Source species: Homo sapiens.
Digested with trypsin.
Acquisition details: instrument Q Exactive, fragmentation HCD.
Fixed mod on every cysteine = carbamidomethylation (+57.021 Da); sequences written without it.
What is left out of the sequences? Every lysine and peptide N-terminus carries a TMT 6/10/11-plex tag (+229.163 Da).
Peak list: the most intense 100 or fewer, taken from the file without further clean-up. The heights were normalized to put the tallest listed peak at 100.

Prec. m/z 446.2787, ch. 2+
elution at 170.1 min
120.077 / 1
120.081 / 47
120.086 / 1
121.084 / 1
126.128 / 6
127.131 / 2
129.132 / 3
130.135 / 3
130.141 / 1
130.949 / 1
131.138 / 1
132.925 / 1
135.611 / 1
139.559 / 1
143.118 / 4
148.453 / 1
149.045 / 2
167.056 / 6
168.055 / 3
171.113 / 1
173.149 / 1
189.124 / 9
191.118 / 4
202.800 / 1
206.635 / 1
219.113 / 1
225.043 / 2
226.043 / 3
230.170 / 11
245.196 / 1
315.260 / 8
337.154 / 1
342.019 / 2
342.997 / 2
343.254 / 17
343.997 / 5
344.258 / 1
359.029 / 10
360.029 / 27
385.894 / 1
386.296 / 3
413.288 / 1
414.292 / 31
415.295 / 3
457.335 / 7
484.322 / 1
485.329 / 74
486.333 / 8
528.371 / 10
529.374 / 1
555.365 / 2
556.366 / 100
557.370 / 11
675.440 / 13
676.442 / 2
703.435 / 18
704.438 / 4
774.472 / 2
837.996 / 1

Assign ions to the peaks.
189.124 (y2 +AV), 343.254 (b1 +L), 414.292 (b2 +A), 485.329 (b3 +A), 556.366 (b4 +A), 703.435 (b5 +F), 774.472 (b6 +A), 171.113 (y2-H2O), 315.260 (a1), 386.296 (a2), 457.335 (a3), 528.371 (a4), 675.440 (a5), 191.118 (internal-AF-CO), 219.113 (internal-AF), 120.081 (immonium F), 230.170 (tag ion), 126.128 (reporter ion), 127.131 (reporter ion), 129.132 (reporter ion), 130.135 (reporter ion), 130.141 (reporter ion), 131.138 (reporter ion), 121.084 (immonium F M+1), 344.258 (b1 M+1), 415.295 (b2 M+1), 486.333 (b3 M+1), 529.374 (a4 M+1), 557.370 (b4 M+1), 676.442 (a5 M+1), 704.438 (b5 M+1)

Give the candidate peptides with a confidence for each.
* LAAAFAV 0.85
* IAAAFAV 0.10
The sequence fits with Ile and with Leu.